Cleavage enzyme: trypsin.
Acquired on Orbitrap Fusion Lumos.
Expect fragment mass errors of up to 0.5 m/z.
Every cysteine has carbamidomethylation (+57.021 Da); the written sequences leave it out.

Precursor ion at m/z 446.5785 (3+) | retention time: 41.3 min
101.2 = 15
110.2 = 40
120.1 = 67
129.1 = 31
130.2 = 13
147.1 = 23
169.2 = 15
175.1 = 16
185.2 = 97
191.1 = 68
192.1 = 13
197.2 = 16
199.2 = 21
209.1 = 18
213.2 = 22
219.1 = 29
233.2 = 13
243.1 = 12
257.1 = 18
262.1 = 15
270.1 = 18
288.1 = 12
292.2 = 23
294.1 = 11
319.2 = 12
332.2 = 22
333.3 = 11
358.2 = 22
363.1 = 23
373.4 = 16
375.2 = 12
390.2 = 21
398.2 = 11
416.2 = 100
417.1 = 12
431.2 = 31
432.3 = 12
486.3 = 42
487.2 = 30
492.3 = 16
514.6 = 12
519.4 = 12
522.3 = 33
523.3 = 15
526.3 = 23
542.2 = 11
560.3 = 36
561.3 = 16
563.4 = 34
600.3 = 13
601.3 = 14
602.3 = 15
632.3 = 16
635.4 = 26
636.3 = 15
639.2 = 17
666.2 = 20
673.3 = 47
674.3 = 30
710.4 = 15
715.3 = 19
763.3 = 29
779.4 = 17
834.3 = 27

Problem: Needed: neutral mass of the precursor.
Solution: 1336.714 Da, i.e. (m/z − 1.00728) × 3.

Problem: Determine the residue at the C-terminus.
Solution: Lysine, symbol K.

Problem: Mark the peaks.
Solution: y1 +K at 147.1; y2 +D at 262.1; y3 +G at 319.2; y4 +P at 416.2; y5 +A at 487.2; y6 +I at 600.3; y7 +Y at 763.3; y8 +A at 834.3; y9++ +H at 486.3; y10++ +G at 514.6; y11++ +P at 563.4; b2 +VL at 213.2; b6++ at 288.1; y1-H2O at 129.1; a2 at 185.2; immonium H at 110.2; y4 iso1 at 417.1

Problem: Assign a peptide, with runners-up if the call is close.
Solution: VLPGHAYIAPGDK (0.99)

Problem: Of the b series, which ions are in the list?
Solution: b2 and b6.

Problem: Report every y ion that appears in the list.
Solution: y1, y2, y3, y4, y5, y6, y7, y8, y9, y10 and y11.

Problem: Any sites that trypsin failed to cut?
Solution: No site was missed.